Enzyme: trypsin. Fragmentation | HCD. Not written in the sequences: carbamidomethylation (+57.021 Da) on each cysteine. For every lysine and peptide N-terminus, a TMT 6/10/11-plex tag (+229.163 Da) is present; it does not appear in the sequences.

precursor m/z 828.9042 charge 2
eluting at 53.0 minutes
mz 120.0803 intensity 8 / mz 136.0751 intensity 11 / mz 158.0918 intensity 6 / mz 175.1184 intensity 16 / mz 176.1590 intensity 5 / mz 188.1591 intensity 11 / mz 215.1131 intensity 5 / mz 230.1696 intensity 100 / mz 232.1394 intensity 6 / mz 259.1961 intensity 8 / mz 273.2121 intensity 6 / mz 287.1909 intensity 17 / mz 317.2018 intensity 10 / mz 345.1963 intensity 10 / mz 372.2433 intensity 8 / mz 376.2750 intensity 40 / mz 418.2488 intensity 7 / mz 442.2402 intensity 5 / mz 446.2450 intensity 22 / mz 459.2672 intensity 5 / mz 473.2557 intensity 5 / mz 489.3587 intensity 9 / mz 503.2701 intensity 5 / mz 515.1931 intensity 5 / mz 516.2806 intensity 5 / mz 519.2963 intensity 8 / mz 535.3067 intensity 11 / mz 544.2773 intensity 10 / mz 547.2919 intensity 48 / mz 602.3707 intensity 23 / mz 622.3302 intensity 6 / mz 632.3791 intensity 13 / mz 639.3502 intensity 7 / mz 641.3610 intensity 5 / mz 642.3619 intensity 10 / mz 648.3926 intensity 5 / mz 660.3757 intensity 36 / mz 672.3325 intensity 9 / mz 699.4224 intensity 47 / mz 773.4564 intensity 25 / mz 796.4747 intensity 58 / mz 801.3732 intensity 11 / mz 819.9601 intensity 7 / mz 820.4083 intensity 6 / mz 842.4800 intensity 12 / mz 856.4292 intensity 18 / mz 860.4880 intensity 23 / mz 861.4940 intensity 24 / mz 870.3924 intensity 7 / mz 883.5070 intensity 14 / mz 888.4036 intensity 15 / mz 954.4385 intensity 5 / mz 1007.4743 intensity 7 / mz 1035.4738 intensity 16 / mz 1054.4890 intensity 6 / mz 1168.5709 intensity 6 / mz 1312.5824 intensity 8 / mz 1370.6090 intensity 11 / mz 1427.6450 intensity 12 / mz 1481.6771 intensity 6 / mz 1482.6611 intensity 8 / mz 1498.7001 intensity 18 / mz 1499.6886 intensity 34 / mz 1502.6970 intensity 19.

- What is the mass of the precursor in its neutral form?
  1655.794 Da, from (m/z − 1.00728) × 2.

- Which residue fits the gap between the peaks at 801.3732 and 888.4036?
  Gap: 87.0304 | Match: serine (S) | Residue mass: 87.0320

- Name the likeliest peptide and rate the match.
  GPCQESFYNLGR
Assignment confidence: 0.99

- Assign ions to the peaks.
  m/z 120.0803: F immonium
m/z 136.0751: Y immonium
m/z 158.0918: y1-NH3+
m/z 175.1184: y1+
m/z 215.1131: y2-NH3+
m/z 230.1696: whole tag
m/z 232.1394: y2+
m/z 259.1961: a1+
m/z 287.1909: b1+
m/z 442.2402: y4-NH3+
m/z 459.2672: y4+
m/z 515.1931: int(PCQE)
m/z 516.2806: a3+
m/z 544.2773: b3+
m/z 622.3302: y5+
m/z 672.3325: b4+
m/z 801.3732: b5+
m/z 856.4292: y7+
m/z 870.3924: b6-H2O+
m/z 888.4036: b6+
m/z 1007.4743: a7+
m/z 1035.4738: b7+
m/z 1312.5824: b9+
m/z 1370.6090: y11+
Probably co-isolated: SETILSPPPEK (2+), giving y1+ 376.2750, b2+ 446.2450, b3+ 547.2919, y3+ 602.3707, b4+ 660.3757, y4+ 699.4224, b5+ 773.4564, y5+ 796.4747, b6+ 860.4880, y6+ 883.5070